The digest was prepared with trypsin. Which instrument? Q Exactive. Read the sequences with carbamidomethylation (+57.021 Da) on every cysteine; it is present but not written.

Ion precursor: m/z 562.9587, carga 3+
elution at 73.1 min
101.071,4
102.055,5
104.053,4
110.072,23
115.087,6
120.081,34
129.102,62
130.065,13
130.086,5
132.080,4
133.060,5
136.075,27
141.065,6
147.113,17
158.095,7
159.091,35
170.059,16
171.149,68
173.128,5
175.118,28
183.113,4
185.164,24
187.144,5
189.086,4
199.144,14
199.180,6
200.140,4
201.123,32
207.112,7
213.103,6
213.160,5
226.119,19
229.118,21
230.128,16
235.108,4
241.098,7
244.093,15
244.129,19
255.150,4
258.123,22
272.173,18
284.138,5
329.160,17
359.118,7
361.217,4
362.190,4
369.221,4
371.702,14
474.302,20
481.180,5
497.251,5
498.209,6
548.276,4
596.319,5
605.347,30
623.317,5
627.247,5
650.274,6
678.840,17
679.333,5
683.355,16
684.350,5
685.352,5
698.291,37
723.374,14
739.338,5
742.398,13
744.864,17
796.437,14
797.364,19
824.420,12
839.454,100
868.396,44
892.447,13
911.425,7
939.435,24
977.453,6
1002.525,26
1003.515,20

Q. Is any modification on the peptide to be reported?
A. Nope.

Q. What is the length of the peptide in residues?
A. 14 residues in total.

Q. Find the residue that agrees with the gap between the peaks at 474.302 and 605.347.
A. Observed difference: 131.045. Matching residue: methionine (M). Residue mass: 131.040.

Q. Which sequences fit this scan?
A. VVDQDKYPHMLSVR
Est. probability: 0.99
Next best: n/a

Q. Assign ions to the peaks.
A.
839.454,y7
171.149,a2
605.347,y5
175.118,y1
136.075,imm(Y)
1002.525,y8
110.072,imm(H)
474.302,y4
678.840,y11-NH3(2+)
744.864,y12(2+)
371.702,y6(2+)
199.144,b2
742.398,y6
158.095,y1-NH3
359.118,int(DQD)
623.317,y10(2+)
685.352,b6
361.217,y3
104.053,imm(M)
101.071,imm(Q)

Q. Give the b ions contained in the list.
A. b2 and b6.